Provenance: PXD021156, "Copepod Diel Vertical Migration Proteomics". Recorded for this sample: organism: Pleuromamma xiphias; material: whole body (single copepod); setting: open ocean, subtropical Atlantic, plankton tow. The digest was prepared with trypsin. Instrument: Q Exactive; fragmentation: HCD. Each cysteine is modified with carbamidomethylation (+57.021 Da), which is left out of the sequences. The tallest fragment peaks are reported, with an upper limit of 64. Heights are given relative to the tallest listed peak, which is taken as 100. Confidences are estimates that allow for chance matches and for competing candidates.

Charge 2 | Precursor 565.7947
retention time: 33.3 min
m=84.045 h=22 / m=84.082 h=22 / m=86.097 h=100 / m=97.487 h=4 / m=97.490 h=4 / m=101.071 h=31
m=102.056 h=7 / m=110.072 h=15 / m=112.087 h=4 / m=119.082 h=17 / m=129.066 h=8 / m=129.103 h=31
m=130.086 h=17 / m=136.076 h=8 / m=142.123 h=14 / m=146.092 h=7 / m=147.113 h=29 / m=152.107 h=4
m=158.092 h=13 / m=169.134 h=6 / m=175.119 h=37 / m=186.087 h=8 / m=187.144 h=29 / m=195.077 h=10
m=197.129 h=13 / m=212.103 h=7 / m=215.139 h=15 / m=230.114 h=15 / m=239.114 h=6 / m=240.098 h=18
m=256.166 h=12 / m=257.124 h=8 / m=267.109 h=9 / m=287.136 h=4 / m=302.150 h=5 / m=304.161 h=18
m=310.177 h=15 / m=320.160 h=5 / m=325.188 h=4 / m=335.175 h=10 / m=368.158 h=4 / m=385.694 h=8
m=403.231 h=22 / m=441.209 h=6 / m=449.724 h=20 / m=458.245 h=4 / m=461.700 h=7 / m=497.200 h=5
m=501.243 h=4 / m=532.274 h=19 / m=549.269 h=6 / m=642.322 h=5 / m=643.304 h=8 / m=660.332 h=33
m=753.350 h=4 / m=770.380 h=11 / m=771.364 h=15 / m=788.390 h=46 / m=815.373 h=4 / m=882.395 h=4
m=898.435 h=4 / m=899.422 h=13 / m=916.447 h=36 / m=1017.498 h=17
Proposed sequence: ITQQQEVER
How sure: 99%
Runners-up: none
PTMs: none
Chemical formula: C46H79N15O18
Calculated monoisotopic mass: 1129.5728 Da
Mass error: +1.9 ppm
Matched intensity: 64%
Cleavages seen: 8 of 8
Residues whose order the peaks leave open: none
Interpreted peaks: 84.045 (E-H2O immonium), 86.097 (L/I immonium), 101.071 (Q immonium), 102.056 (E immonium), 112.087 (R-NH3 immonium), 158.092 (y1-NH3+), 175.119 (y1+), 187.144 (a2+), 197.129 (b2-H2O+), 212.103 (TQ-H2O internal), 215.139 (b2+), 230.114 (TQ internal), 257.124 (QQ internal), 287.136 (y2-NH3+), 304.161 (y2+), 325.188 (b3-H2O+), 385.694 (y6-H2O++), 403.231 (y3+), 449.724 (y7-H2O++), 532.274 (y4+), 642.322 (y5-H2O+), 643.304 (y5-NH3+), 660.332 (y5+), 770.380 (y6-H2O+), 771.364 (y6-NH3+), 788.390 (y6+), 898.435 (y7-H2O+), 899.422 (y7-NH3+), 916.447 (y7+), 1017.498 (y8+)